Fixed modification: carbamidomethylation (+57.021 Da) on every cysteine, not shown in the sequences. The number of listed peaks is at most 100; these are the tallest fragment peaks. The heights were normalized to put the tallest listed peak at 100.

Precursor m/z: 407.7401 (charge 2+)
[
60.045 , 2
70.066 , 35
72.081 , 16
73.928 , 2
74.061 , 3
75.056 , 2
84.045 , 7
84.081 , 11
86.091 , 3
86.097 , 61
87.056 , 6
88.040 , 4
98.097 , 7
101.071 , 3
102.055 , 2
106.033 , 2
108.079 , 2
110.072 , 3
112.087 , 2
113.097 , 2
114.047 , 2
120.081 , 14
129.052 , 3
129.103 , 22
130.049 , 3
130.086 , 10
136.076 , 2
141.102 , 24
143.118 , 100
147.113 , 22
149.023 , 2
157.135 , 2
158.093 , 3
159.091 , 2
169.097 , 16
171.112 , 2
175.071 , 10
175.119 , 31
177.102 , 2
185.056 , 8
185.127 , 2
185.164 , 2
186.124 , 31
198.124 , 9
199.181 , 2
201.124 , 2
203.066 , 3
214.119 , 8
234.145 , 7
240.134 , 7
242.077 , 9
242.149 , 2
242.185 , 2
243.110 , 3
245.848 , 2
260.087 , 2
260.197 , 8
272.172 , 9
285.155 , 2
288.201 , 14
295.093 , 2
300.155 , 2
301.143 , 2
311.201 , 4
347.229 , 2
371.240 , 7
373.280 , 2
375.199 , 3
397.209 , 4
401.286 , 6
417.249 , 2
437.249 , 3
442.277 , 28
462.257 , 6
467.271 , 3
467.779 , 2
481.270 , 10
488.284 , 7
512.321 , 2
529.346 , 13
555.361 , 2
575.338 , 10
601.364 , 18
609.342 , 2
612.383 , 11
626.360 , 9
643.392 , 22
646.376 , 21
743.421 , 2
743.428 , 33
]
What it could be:
  APALDLSK	90%
PTMs: none
Molecular formula: C36H63N9O12
Theoretical neutral mass: 813.4596 Da
Mass error: +7.4 ppm
Share of listed intensity explained: 36%
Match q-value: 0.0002
Peptide ends: one end was not made by the enzyme
Peak labels: immonium L/I = 86.097; immonium P = 70.066; y7 = 743.428; a2 = 141.102; y1 = 147.113; y1-H2O = 129.103; y6 = 646.376; b2 = 169.097; immonium K-NH3 = 84.081; y1-NH3 = 130.086; y5 = 575.338; b3 = 240.134; y2 = 234.145; y4 = 462.257; int(PALD) = 397.209; immonium D = 88.040; int(ALD) = 300.155; y3 = 347.229; immonium S = 60.045

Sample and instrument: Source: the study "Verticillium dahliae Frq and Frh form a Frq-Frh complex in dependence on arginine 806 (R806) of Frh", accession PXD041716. The sample analysed here came from Verticillium dahliae JR2. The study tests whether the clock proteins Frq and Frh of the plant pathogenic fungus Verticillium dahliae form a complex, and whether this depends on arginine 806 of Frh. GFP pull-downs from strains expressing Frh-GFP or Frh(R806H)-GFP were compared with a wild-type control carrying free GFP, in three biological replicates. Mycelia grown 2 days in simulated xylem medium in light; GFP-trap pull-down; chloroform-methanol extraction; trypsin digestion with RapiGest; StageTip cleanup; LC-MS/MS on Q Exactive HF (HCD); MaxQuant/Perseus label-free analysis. The proteins underwent trypsin digestion. Analysis was carried out on Q Exactive HF. The software merged each recognised isotope cluster into one peak at charge 1.